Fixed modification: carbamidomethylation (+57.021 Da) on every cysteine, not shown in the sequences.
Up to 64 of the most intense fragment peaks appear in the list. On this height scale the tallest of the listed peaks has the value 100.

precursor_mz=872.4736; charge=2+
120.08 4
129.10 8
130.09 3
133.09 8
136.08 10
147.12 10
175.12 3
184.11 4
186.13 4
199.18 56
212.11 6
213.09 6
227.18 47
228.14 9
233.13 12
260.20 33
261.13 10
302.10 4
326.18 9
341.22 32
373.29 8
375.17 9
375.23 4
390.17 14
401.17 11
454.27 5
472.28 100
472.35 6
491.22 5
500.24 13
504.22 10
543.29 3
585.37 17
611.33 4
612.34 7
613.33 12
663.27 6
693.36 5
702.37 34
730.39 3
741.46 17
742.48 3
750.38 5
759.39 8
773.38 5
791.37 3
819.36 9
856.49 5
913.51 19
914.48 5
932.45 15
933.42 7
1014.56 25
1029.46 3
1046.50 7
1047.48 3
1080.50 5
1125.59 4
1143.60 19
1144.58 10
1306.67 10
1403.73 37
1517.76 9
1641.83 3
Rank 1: IINPYETGDGVIPDLK
Estimated probability: 99%
Modified residues: none
Chemical formula: C79H126N18O26
Calculated monoisotopic mass: 1742.9091 Da
Bonds covered: 13 of 15
Precursor neutral mass: 1742.933 Da
Peaks accounted for:
| m/z | ion |
|---|---|
| 129.10 | y1-H2O |
| 130.09 | y1-NH3 |
| 136.08 | immonium Y |
| 147.12 | y1 |
| 184.11 | int(NP-CO) |
| 199.18 | a2 |
| 212.11 | int(NP) |
| 213.09 | int(PD) |
| 227.18 | b2 |
| 228.14 | int(IN) |
| 233.13 | int(PY-CO) |
| 260.20 | y2 |
| 261.13 | int(PY) |
| 326.18 | int(IPD) |
| 341.22 | b3 |
| 375.17 | int(NPY) |
| 375.23 | y3 |
| 390.17 | int(PYE) |
| 454.27 | y4-H2O |
| 472.28 | y4 |
| 491.22 | int(PYET) |
| 504.22 | int(NPYE) |
| 585.37 | y5 |
| 663.27 | int(PYETGD) |
| 693.36 | y13-H2O²⁺ |
| 702.37 | y13²⁺ |
| 730.39 | b6 |
| 741.46 | y7 |
| 750.38 | y14-H2O²⁺ |
| 759.39 | y14²⁺ |
| 856.49 | y8 |
| 913.51 | y9 |
| 1014.56 | y10 |
| 1125.59 | y11-H2O |
| 1143.60 | y11 |
| 1306.67 | y12 |
| 1403.73 | y13 |
| 1517.76 | y14 |

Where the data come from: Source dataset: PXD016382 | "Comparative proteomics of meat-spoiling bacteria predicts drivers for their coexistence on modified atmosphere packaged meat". The sample: material: bacterial cells; medium: meat simulation medium; time: exponential growth phase. The protein sample was treated with trypsin for digestion. The peptide ions were fragmented by HCD; the mass spectrometer was Q Exactive HF-X.